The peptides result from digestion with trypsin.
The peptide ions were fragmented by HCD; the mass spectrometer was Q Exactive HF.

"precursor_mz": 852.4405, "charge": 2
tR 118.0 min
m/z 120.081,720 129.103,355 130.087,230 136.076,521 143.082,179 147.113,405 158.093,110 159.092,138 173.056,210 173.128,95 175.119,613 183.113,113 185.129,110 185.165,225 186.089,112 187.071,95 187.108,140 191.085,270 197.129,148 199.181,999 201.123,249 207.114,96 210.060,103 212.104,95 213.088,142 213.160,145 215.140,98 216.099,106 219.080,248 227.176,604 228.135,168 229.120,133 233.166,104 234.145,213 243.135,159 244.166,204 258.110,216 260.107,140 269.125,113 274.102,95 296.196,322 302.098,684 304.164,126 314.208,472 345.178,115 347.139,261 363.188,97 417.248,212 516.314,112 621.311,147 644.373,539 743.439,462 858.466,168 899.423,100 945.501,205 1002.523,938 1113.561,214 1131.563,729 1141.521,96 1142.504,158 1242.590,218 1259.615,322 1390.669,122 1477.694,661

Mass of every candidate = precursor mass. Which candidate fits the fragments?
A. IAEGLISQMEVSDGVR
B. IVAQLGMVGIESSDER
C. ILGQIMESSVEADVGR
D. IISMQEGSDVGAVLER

Option D: IISMQEGSDVGAVLER. b and y ions matched to peaks: 2 for A, 3 for B, 3 for C and 15 for D.

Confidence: 0.99
Peak assignments:
  158.093 y1-NH3
  173.128 int IS-CO
  175.119 y1
  183.113 int IS-H2O
  185.165 int VL-CO
  187.071 int EG
  191.085 int SM-CO
  199.181 a2
  201.123 int IS
  213.160 int VL
  215.140 int LE-CO
  219.080 int SM
  227.176 b2
  228.135 int VGA
  243.135 int LE
  258.110 int QE
  260.107 int MQ
  274.102 int EGS
  296.196 b3-H2O
  304.164 y2
  314.208 b3
  347.139 int SMQ
  417.248 y3
  516.314 y4
  621.311 y12-H2O++
  644.373 y6
  743.439 y7
  858.466 y8
  945.501 y9
  1002.523 y10
  1113.561 y11-H2O
  1131.563 y11
  1242.590 y12-NH3
  1259.615 y12
  1390.669 y13
  1477.694 y14